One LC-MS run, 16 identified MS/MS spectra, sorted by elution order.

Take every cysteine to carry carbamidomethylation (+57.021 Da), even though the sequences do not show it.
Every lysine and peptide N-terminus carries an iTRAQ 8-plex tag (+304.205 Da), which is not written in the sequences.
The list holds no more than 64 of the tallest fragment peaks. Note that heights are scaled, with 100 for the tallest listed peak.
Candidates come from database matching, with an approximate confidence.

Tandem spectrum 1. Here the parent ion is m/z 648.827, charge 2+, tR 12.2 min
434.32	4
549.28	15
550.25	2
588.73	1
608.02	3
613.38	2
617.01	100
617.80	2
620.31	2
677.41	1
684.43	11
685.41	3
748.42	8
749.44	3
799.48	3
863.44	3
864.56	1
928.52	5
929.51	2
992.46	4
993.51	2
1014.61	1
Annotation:
  748.42 y(7)
  434.32 b(1) +E
  549.28 b(2) +D
  550.25 b(2)+i
  749.44 y(7)+i
Hits:
1) EDAGGM(ox)IQR | fairly high
Theoretical neutral mass: 1295.6447 Da | Observed mass: 1295.639 Da

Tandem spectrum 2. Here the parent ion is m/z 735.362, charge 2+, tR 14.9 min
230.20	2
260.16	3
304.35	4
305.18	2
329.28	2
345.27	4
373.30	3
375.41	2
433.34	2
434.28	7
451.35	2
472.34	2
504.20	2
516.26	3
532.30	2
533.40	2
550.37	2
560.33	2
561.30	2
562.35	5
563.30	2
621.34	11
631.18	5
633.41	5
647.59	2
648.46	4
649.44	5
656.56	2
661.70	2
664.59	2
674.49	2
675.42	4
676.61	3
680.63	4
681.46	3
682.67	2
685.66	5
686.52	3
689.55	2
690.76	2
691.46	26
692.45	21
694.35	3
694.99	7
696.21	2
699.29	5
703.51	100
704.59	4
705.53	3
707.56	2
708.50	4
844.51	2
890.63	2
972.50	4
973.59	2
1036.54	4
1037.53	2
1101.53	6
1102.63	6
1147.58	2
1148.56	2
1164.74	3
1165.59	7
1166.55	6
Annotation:
  1036.54 y(8)
  434.28 b(1) +E
  562.35 b(2) +Q
  675.42 b(3) +L
  1166.55 b(7)
  563.30 b(2)+i
Hits:
1) EQLM(ox)SQEER | fairly high
Theoretical neutral mass: 1468.7135 Da | Observed mass: 1468.709 Da

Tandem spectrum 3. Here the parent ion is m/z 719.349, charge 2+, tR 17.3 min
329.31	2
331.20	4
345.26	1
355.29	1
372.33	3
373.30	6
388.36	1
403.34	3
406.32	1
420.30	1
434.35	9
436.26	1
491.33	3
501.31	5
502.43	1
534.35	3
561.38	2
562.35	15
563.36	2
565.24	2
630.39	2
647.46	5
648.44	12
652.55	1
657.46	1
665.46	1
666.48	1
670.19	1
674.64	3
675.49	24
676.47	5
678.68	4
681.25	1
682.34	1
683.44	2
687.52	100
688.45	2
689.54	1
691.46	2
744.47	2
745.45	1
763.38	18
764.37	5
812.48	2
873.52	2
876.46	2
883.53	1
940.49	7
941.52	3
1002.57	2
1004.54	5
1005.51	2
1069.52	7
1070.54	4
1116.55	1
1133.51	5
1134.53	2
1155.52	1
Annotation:
  562.35 y(4)
  691.46 y(5) +E
  563.36 y(4)+i
Hits:
1) QQWEEEER | fairly high
Theoretical neutral mass: 1436.6839 Da | Observed mass: 1436.683 Da

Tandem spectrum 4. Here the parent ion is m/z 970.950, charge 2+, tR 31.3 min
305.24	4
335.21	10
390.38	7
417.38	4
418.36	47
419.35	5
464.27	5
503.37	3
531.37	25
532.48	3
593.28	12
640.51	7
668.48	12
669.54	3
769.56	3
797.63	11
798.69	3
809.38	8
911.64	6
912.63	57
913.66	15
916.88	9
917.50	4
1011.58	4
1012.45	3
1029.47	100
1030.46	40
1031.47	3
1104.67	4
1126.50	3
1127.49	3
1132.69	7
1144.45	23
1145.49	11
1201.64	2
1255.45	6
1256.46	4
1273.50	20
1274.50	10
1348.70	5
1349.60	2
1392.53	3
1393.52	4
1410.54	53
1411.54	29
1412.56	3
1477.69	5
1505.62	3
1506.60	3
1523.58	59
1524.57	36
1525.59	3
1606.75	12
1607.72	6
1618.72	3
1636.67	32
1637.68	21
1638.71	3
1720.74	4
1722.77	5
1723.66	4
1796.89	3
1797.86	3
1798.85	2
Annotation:
  335.21 y(2) +CR
  464.27 y(3) +E
  593.28 y(4) +E
  809.38 y(6) +SE
  1029.47 y(8) +GY
  1144.45 y(9) +D
  1273.50 y(10) +E
  1410.54 y(11) +H
  1523.58 y(12) +I
  418.36 b(1) +I
  531.37 b(2) +I
  668.48 b(3) +H
  797.63 b(4) +E
  912.63 b(5) +D
  1132.69 b(7) +GY
  1348.70 b(9) +SE
  1477.69 b(10) +E
  1606.75 b(11) +E
  1126.50 y(9)-H2O
  1127.49 y(9)-NH3
  1255.45 y(10)-H2O
  1392.53 y(11)-H2O
  1393.52 y(11)-NH3
  1505.62 y(12)-H2O
  1201.64 b(8)-H2O
  390.38 a(1)
  503.37 a(2)
  640.51 a(3)
  769.56 a(4)
  1104.67 a(7)
  419.35 b(1)+i
  532.48 b(2)+i
  669.54 b(3)+i
  798.69 b(4)+i
  913.66 b(5)+i
  1030.46 y(8)+i
  1145.49 y(9)+i
  1274.50 y(10)+i
  1349.60 b(9)+i
  1411.54 y(11)+i
  1524.57 y(12)+i
  1607.72 b(11)+i
Hits:
1) IIHEDGYSEEECR | high
Theoretical neutral mass: 1939.8889 Da | Observed mass: 1939.885 Da

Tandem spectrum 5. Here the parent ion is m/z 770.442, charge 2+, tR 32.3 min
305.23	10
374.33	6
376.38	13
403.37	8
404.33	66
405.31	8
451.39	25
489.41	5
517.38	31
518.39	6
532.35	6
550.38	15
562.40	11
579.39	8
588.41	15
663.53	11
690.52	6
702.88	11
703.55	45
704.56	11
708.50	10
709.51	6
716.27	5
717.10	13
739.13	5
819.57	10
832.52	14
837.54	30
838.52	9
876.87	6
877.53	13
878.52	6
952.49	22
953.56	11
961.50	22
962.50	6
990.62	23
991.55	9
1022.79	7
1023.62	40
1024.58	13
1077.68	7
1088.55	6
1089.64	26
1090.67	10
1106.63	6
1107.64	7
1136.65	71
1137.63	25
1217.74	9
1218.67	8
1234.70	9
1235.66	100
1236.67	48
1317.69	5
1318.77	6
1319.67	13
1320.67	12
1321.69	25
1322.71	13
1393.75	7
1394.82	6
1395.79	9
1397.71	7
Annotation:
  451.39 y(1) +K
  579.39 y(2) +Q
  708.50 y(3) +E
  837.54 y(4) +E
  952.49 y(5) +D
  1023.62 y(6) +A
  1136.65 y(7) +I
  404.33 b(1) +V
  517.38 b(2) +I
  588.41 b(3) +A
  703.55 b(4) +D
  832.52 b(5) +E
  961.50 b(6) +E
  1089.64 b(7) +Q
  562.40 y(2)-NH3
  690.52 y(3)-H2O
  819.57 y(4)-H2O
  376.38 a(1)
  489.41 a(2)
  405.31 b(1)+i
  518.39 b(2)+i
  704.56 b(4)+i
  709.51 y(3)+i
  838.52 y(4)+i
  953.56 y(5)+i
  962.50 b(6)+i
  1024.58 y(6)+i
  1090.67 b(7)+i
  1137.63 y(7)+i
Hits:
1) VIADEEQK | high
Theoretical neutral mass: 1538.8765 Da | Observed mass: 1538.869 Da

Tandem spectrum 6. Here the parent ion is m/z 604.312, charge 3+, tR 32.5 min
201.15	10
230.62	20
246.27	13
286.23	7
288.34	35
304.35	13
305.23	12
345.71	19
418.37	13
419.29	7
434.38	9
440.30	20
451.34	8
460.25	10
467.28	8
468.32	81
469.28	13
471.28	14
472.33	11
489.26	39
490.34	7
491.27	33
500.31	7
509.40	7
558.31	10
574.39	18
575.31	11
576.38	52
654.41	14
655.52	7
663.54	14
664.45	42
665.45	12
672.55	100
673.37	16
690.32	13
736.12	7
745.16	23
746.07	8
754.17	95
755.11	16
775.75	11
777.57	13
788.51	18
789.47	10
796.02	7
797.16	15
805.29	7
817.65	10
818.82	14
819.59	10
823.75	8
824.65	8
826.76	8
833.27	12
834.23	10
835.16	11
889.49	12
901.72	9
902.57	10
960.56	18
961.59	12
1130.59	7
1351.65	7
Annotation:
  304.35 y(2) +ER
  460.25 y(3) +R
  230.62 y(3)^2
  288.34 y(4)^2 +D
  690.32 y(5) +D
  805.29 y(6) +D
  574.39 y(9)^2 +IQT
  672.55 y(11)^2 +PV
  468.32 b(1) +Y
  664.45 b(3) +PV
  777.57 b(4) +I
  1351.65 b(9)
  754.17 b(10)^2 +R
  818.82 b(11)^2 +E
  286.23 y(2)-H2O
  558.31 y(4)-NH3
  1130.59 y(9)-NH3
  663.54 y(11)-H2O^2
  440.30 a(1)
  345.71 y(5)^2 or y(8)^3
  469.28 b(1)+i
  665.45 b(3)+i
Hits:
1) YPVIQTDDDRER | high
Theoretical neutral mass: 1809.9164 Da | Observed mass: 1809.914 Da

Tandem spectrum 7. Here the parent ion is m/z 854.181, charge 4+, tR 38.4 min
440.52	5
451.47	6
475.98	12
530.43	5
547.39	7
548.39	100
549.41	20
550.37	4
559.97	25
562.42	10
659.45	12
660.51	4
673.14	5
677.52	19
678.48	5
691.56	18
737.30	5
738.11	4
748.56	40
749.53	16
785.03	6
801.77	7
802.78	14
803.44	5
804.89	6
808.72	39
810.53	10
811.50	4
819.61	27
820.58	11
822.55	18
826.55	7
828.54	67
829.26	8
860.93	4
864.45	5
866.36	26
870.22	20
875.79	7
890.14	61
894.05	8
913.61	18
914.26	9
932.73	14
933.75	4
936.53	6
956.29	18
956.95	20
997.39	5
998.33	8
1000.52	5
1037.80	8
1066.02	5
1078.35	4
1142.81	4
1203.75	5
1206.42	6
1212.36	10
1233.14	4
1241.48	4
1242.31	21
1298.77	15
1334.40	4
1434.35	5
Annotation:
  451.47 y(1) +K
  548.39 y(2) +P
  677.52 y(3) +E
  748.56 y(4) +A
  819.61 y(5) +A
  808.72 b(2) +KA
  440.52 b(3)^2 +A
  475.98 b(4)^2 +A
  559.97 b(6)^2 +PA
  673.14 b(8)^2 +PE
  875.79 b(11)^2 +EEM(ox)
  1206.42 b(16)^2
  530.43 y(2)-H2O
  659.45 y(3)-H2O
  932.73 y(6) or b(4)-H2O
  549.41 y(2)+i
  678.48 y(3)+i
  749.53 y(4)+i
  820.58 y(5)+i
Hits:
1) KAAAPAPEEEM(ox)DECEQALAAEPK | fairly high
Theoretical neutral mass: 3412.7259 Da | Observed mass: 3412.695 Da

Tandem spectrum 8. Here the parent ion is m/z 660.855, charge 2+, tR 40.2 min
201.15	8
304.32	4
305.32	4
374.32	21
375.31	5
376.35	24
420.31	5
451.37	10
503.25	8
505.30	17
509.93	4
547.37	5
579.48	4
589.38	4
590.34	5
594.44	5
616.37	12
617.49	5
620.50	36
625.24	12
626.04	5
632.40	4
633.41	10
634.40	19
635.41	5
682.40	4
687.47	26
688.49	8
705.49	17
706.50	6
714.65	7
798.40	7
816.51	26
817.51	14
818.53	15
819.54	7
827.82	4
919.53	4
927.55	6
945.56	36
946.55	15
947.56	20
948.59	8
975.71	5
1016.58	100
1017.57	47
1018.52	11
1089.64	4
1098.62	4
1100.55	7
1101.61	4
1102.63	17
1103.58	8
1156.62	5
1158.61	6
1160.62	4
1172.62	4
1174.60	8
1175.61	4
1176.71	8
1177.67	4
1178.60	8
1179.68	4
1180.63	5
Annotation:
  374.32 y(4)
  503.25 y(5) +E
  816.51 y(8) +EAL
  945.56 y(9) +E
  376.35 b(1) +A
  505.30 b(2) +E
  634.40 b(3) +E
  705.49 b(4) +A
  818.53 b(5) +L
  947.56 b(6) +E
  1089.64 b(8) +AA
  798.40 y(8)-H2O
  927.55 y(9)-H2O
  919.53 a(6)
  616.37 y(6) or b(3)-H2O
  687.47 y(7) or b(4)-H2O
  375.31 y(4)+i
  635.41 b(3)+i
  706.50 b(4)+i
  817.51 y(8)+i
  819.54 b(5)+i
  946.55 y(9)+i
  948.59 b(6)+i
Hits:
1) AEEALEAAGR | high
Theoretical neutral mass: 1319.6988 Da | Observed mass: 1319.695 Da

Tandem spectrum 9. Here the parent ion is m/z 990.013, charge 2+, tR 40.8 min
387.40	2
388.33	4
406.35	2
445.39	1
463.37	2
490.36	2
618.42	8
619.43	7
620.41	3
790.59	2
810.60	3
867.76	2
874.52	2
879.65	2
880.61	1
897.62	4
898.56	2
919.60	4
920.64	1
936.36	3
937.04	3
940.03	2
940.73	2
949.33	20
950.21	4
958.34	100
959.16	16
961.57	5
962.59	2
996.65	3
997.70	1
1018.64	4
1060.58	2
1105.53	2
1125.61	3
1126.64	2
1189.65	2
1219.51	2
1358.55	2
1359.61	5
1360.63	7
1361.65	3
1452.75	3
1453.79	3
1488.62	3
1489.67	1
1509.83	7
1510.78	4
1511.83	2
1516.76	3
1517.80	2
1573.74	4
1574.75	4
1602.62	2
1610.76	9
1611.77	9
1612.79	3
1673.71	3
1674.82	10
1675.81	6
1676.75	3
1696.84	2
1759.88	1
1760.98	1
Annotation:
  387.40 y(3) +VLR
  874.52 y(8)
  961.57 y(9) +S
  1060.58 y(10) +V
  1189.65 y(11) +E
  1516.76 y(14) +PTE
  1573.74 y(15) +G
  406.35 b(1) +T
  463.37 b(2) +G
  790.59 b(5) +PTE
  919.60 b(6) +E
  1018.64 b(7) +V
  1105.53 b(8) +S
  1219.51 b(10) +GG
  445.39 b(2)-H2O
  1674.82 b(14)-NH3
  920.64 b(6)+i
  962.59 y(9)+i
  1517.80 y(14)+i
  1675.81 b(14)-NH3+i
Hits:
1) TGPTEEVSGGPM(ox)EVLR | fairly high
Theoretical neutral mass: 1977.9984 Da | Observed mass: 1978.011 Da

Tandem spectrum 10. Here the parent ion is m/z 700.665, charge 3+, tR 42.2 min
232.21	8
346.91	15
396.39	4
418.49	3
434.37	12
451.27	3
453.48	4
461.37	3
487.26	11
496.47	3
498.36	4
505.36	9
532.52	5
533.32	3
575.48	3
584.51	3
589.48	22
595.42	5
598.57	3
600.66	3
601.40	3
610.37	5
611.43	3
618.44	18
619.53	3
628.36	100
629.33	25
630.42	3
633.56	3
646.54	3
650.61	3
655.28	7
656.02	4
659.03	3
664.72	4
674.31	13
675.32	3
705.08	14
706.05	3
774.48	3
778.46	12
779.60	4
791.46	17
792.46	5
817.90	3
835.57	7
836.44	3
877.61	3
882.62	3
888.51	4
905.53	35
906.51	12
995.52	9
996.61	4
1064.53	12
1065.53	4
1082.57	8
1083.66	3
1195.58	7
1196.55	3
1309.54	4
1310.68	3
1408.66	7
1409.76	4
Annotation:
  232.21 y(2) +GR
  595.42 y(5) +TM(ox)D
  346.91 y(6)^2 +P
  791.46 y(7) +V
  396.39 y(7)^2
  905.53 y(8) +N
  453.48 y(8)^2
  633.56 y(11)^2 +CSI
  434.37 b(1) +E
  505.36 b(2) +A
  618.44 b(3) +L
  778.46 b(4) +C
  835.57 b(5) +G
  995.52 b(6) +C
  1082.57 b(7) +S
  1195.58 b(8) +I
  1309.54 b(9) +N
  1408.66 b(10) +V
  705.08 b(10)^2
  877.61 b(13)^2 +PTM(ox)
  674.31 y(6)-H2O
  774.48 y(7)-NH3
  487.26 b(2)-H2O
  1064.53 b(7)-H2O
  589.48 b(8)-H2O^2
  619.53 b(3)+i
  779.60 b(4)+i
  792.46 y(7)+i
  836.44 b(5)+i
  906.51 y(8)+i
  996.61 b(6)+i
  1065.53 b(7)-H2O+i
  1083.66 b(7)+i
  1196.55 b(8)+i
  1310.68 b(9)+i
  1409.76 b(10)+i
Hits:
1) EALCGCSINVPTM(ox)DGR | high
Theoretical neutral mass: 2098.9753 Da | Observed mass: 2098.973 Da

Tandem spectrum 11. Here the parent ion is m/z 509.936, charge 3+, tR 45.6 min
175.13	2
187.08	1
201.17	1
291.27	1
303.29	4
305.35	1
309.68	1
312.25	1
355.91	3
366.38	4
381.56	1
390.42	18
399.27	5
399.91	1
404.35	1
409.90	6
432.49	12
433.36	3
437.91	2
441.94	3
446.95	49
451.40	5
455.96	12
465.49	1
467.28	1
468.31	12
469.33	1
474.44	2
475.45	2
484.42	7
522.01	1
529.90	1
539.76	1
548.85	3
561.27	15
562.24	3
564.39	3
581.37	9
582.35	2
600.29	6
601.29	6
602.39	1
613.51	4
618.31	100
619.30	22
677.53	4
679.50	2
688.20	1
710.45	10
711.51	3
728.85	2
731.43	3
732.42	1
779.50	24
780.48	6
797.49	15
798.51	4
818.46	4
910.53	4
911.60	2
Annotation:
  303.29 y(2) +QR
  561.27 y(4) +EE
  618.31 y(5) +G
  731.43 y(6) +L
  366.38 y(6)^2
  818.46 y(7) +S
  409.90 y(7)^2
  474.44 y(8)^2 +E
  468.31 b(1) +Y
  581.37 b(2) +L
  710.45 b(3) +E
  797.49 b(4) +S
  910.53 b(5) +L
  455.96 b(5)^2
  484.42 b(6)^2 +G
  548.85 b(7)^2 +E
  613.51 b(8)^2 +E
  677.53 b(9)^2 +Q
  600.29 y(5)-H2O
  601.29 y(5)-NH3
  779.50 b(4)-H2O
  446.95 b(5)-H2O^2
  469.33 b(1)+i
  562.24 y(4)+i
  582.35 b(2)+i
  602.39 y(5)-NH3+i
  619.30 y(5)+i
  711.51 b(3)+i
  732.42 y(6)+i
  780.48 b(4)-H2O+i
  798.51 b(4)+i
  911.60 b(5)+i
Hits:
1) YLESLGEEQR | high
Theoretical neutral mass: 1526.7883 Da | Observed mass: 1526.786 Da

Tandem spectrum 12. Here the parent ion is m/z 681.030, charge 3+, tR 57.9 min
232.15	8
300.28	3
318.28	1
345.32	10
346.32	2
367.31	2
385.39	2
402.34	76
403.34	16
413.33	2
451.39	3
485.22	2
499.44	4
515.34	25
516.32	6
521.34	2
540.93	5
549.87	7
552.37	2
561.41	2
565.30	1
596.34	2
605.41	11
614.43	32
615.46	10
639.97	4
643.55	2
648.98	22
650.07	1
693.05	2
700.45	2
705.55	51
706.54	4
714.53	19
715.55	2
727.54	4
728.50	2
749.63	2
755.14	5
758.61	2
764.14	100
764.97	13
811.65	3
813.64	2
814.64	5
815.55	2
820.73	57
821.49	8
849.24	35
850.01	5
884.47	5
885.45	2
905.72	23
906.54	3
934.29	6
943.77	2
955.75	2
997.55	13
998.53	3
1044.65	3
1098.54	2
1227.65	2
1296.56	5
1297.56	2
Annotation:
  232.15 y(2) +GR
  345.32 y(3) +L
  402.34 y(4) +G
  515.34 y(5) +L
  614.43 y(6) +V
  727.54 y(7) +L
  814.64 y(8) +S
  1044.65 y(10) +TE
  521.34 b(2) +SE
  884.47 b(5) +SM(ox)E
  997.55 b(6) +I
  1098.54 b(7) +T
  1227.65 b(8) +E
  714.53 b(10)^2 +SL
  764.14 b(11)^2 +V
  820.73 b(12)^2 +L
  849.24 b(13)^2 +G
  905.72 b(14)^2 +L
  934.29 b(15)^2 +G
  605.41 b(8)-H2O^2
  648.98 b(9)-H2O^2
  705.55 b(10)-H2O^2
  755.14 b(11)-H2O^2
  811.65 b(12)-H2O^2
  403.34 y(4)+i
  516.32 y(5)+i
  615.46 y(6)+i
  728.50 y(7)+i
  815.55 y(8)+i
  885.45 b(5)+i
  998.53 b(6)+i
Hits:
1) SESM(ox)EITESLVLGLGR | high
Theoretical neutral mass: 2040.0716 Da | Observed mass: 2040.068 Da

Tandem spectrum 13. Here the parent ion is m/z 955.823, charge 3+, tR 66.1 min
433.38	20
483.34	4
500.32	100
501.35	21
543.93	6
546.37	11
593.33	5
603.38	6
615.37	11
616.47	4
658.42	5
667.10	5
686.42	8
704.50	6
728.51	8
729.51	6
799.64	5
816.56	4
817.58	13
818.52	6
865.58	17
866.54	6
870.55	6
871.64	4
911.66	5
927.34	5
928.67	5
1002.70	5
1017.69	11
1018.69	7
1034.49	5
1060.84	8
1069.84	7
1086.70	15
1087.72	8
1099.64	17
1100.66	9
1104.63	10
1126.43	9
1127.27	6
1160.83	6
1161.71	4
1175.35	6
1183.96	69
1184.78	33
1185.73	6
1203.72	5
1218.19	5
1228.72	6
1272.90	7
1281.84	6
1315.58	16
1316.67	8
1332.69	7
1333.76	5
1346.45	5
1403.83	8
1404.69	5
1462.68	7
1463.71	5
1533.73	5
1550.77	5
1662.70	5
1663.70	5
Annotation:
  500.32 y(4)
  615.37 y(5) +D
  728.51 y(6) +L
  865.58 y(7) +H
  1099.64 y(9) +FS
  1228.72 y(10) +E
  1315.58 y(11) +S
  658.42 y(11)^2
  1462.68 y(12) +F
  1533.73 y(13) +A
  1662.70 y(14) +E
  1160.83 y(21)^2
  546.37 b(2) +QI
  603.38 b(3) +G
  704.50 b(4) +T
  817.58 b(5) +I
  1017.69 b(7) +EA
  1104.63 b(8) +S
  1203.72 b(9) +V
  1332.69 b(10) +E
  1403.83 b(11) +A
  1550.77 b(12) +F
  1069.84 b(17)^2
  1126.43 b(18)^2 +L
  1183.96 b(19)^2 +D
  1281.84 b(21)^2 +PV
  1346.45 b(22)^2 +E
  483.34 y(4)-NH3
  686.42 b(4)-H2O
  799.64 b(5)-H2O
  928.67 b(6)-H2O
  1086.70 b(8)-H2O
  1060.84 b(17)-H2O^2
  433.38 b(1) or y(7)^2
  501.35 y(4)+i
  616.47 y(5)+i
  818.52 b(5)+i
  866.54 y(7)+i
  1018.69 b(7)+i
  1100.66 y(9)+i
  1316.67 y(11)+i
  1333.76 b(10)+i
  1404.69 b(11)+i
  1463.71 y(12)+i
  1663.70 y(14)+i
Hits:
1) QIGTIEASVEAFSEFSHLDPVER | high
Theoretical neutral mass: 2864.4499 Da | Observed mass: 2864.447 Da

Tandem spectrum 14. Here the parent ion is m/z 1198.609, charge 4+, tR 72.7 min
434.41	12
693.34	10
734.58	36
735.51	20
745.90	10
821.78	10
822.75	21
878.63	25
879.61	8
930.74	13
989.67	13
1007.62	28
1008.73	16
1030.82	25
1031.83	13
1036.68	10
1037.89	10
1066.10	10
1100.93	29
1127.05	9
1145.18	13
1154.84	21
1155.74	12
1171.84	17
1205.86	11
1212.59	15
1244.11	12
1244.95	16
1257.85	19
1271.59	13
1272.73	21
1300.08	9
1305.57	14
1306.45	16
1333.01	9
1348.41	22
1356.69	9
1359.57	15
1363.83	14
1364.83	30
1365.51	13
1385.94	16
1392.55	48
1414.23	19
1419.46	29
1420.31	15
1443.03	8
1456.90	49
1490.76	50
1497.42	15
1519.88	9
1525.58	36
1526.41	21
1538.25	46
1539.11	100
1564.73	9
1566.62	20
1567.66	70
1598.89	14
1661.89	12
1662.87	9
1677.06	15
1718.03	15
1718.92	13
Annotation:
  734.58 y(4)
  821.78 y(5) +S
  878.63 y(6) +G
  1007.62 y(7) +E
  1271.59 y(9) +TY
  1718.03 y(13)
  693.34 b(3) +QIF
  1036.68 b(6) +ETI
  1490.76 b(10)
  1538.25 b(21)^2
  1566.62 b(22)^2 +G
  434.41 y(1)-NH3
  989.67 y(7)-H2O
  735.51 y(4)+i
  879.61 y(6)+i
  1008.73 y(7)+i
  1718.92 y(13)+i
Hits:
1) QIFETIYYGALEASCDLAKEYGPYETYEGSPVSK | fairly high
Theoretical neutral mass: 4790.4081 Da | Observed mass: 4790.407 Da

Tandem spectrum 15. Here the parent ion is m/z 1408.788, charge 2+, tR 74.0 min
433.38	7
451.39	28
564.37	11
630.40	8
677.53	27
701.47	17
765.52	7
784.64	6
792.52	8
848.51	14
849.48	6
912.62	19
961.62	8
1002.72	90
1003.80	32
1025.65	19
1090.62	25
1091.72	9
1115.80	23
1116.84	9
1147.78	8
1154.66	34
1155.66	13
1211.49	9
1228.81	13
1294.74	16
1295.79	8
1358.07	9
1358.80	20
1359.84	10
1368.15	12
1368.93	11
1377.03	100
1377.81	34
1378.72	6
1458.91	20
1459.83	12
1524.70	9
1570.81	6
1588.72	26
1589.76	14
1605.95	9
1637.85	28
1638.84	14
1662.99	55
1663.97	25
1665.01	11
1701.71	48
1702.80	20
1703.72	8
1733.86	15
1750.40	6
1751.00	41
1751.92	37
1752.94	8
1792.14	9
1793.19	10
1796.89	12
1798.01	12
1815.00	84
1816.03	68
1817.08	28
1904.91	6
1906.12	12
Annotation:
  451.39 y(1) +K
  564.37 y(2) +I
  677.53 y(3) +L
  792.52 y(4) +D
  1002.72 y(6) +PI
  1115.80 y(7) +L
  1228.81 y(8) +L
  1358.07 y(9) +E
  1458.91 y(10) +T
  1605.95 y(11) +F
  1662.99 y(12) +G
  1792.14 y(13) +E
  765.52 b(4)
  912.62 b(5) +F
  1025.65 b(6) +L
  1154.66 b(7) +E
  1358.80 b(9) +GF
  1588.72 b(11) +TE
  1701.71 b(12) +L
  1815.00 b(13) +L
  1570.81 b(11)-H2O
  1796.89 b(13)-H2O
  1003.80 y(6)+i
  1116.84 y(7)+i
  1155.66 b(7)+i
  1359.84 b(9)+i
  1589.76 b(11)+i
  1663.97 y(12)+i
  1702.80 b(12)+i
  1793.19 y(13)+i
  1816.03 b(13)+i
Hits:
1) QM(ox)NAFLEGFTELLPIDLIK | high
Theoretical neutral mass: 2815.5655 Da | Observed mass: 2815.561 Da

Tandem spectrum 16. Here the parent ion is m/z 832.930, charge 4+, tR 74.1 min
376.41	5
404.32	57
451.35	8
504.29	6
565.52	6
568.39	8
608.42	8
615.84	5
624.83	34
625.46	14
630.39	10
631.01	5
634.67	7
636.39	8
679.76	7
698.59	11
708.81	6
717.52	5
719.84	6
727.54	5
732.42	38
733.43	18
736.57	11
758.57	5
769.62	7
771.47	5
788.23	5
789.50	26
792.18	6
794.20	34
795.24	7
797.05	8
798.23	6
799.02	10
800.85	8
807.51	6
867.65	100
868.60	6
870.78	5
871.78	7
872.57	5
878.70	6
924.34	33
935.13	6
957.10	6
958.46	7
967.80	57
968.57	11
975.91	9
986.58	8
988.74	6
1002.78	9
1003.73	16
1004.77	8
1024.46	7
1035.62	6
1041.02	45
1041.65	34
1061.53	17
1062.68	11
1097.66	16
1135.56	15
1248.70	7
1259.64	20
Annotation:
  1259.64 y(10)
  736.57 y(12)^2 +IV
  794.20 y(13)^2 +D
  867.65 y(14)^2 +F
  924.34 y(15)^2 +I
  967.80 y(16)^2 +S
  1041.02 y(17)^2 +F
  1097.66 y(18)^2 +L
  732.42 y(18)^3
  975.91 y(24)^3
  404.32 b(1) +V
  878.70 b(5)
  1135.56 b(7) +EQ
  568.39 b(7)^2
  1248.70 b(8) +L
  624.83 b(8)^2
  698.59 b(9)^2 +F
  1035.62 b(15)^2
  376.41 a(1)
  630.39 b(3)-H2O or y(10)^2
Hits:
1) VPFTEEQLFSIFDIVPGLEYCEVHR | fairly high
Theoretical neutral mass: 3327.6793 Da | Observed mass: 3327.691 Da

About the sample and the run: Species of origin: Rattus rattus. Recorded for this sample: material: INS-1E insulinoma cells; strain: INS-1E. Digestion was done with trypsin. The peptide ions were fragmented by CID; the mass spectrometer was LTQ Orbitrap Velos. Low-resolution MS/MS; allow 0.5 m/z on fragment masses.